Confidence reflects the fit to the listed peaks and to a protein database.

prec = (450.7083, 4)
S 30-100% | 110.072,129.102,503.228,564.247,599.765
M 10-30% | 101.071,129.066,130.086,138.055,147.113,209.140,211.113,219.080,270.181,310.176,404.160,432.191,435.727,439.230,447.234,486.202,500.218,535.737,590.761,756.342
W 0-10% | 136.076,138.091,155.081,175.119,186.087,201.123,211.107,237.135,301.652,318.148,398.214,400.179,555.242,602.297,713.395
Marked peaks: 147.113 -> y1 +K; 310.176 -> y2 +Y; 447.234 -> y3 +H; 756.342 -> y6 +GDH; 500.218 -> y8++ +NE; 535.737 -> y9++ +A; 564.247 -> y10++ +G; 599.765 -> y11++ +A; 400.179 -> y11+++; 219.080 -> b2 +AM[Oxidation]; 318.148 -> b3 +V; 432.191 -> b4 +N; 503.228 -> b5 +A; 602.297 -> b6 +V; 129.102 -> y1-H2O; 130.086 -> y1-NH3; 555.242 -> y10-H2O++; 590.761 -> y11-H2O++; 155.081 -> b2-CH4SO; 439.230 -> b5-CH4SO; 486.202 -> b5-NH3; 101.071 -> internal AG-CO; 129.066 -> internal AG; 186.087 -> internal NA; 110.072 -> Imm-H; 136.076 -> Imm-Y
Suggested sequence: AM[Oxidation]VNAVAGANEGDHHYK (confidence 0.99)
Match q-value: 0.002
Protein: Proline--tRNA ligase (proS, O31755)
Protein's organism: Bacillus subtilis

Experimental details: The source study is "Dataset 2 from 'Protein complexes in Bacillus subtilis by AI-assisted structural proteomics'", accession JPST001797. Origin (species): Bacillus subtilis subsp. subtilis str. 168. Whole-cell crosslinking mass spectrometry maps protein-protein interactions in Bacillus subtilis. Cells were crosslinked in suspension with the cleavable crosslinker DSSO, lysed, and this dataset covers the cell debris (insoluble) proteome, digested, enriched and fractionated by strong cation exchange and peptide size exclusion chromatography. Interactions were used to validate AlphaFold-Multimer structural models. Sample details: strain: 168; material: cell debris (insoluble fraction); treatment: in-cell crosslinking with DSSO; fraction: SCX 14. The peptides come from proteins digested with trypsin. Which instrument? Q Exactive HF.